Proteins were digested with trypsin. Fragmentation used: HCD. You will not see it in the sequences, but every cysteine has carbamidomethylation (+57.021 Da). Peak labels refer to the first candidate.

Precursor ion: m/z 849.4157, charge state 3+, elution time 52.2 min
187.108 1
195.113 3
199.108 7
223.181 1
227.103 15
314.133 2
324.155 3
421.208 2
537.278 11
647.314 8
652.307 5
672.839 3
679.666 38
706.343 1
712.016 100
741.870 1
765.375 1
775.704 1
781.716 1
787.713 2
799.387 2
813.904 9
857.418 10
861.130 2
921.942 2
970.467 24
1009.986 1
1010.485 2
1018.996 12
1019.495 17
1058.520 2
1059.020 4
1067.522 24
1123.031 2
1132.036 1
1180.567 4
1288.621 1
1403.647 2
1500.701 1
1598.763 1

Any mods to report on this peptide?
Modifications to report: none.

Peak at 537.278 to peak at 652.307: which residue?
The gap amounts to 115.029; the matching residue is aspartate (D) at residue mass 115.027.

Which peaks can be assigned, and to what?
{"537.278": "y5", "652.307": "y6", "672.839": "y12²⁺", "765.375": "y14²⁺", "813.904": "y15²⁺", "857.418": "y16²⁺", "921.942": "y17²⁺", "970.467": "y18²⁺", "1018.996": "y19²⁺", "1067.522": "y20²⁺", "1132.036": "y21²⁺", "1180.567": "y22²⁺", "187.108": "b2", "1009.986": "y19-H2O²⁺", "1010.485": "y19-NH3²⁺", "1058.520": "y20-H2O²⁺", "1123.031": "y21-H2O²⁺", "314.133": "internal PES", "324.155": "internal PEP", "421.208": "internal PEPP", "1019.495": "y19²⁺ isotope", "1059.020": "y20-H2O²⁺ isotope"}

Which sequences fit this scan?
SVPEPPPESPGQPNLRPDDSAFGR
Posterior probability: 99%

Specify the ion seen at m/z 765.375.
The peak at m/z 765.375 is assigned to y14²⁺, which represents the last 14 residues (GQPNLRPDDSAFGR), charge 2+.

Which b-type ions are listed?
b2.

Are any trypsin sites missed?
No.

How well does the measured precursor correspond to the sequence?
Theoretical m/z = 849.4139, thus error = +2.2 ppm.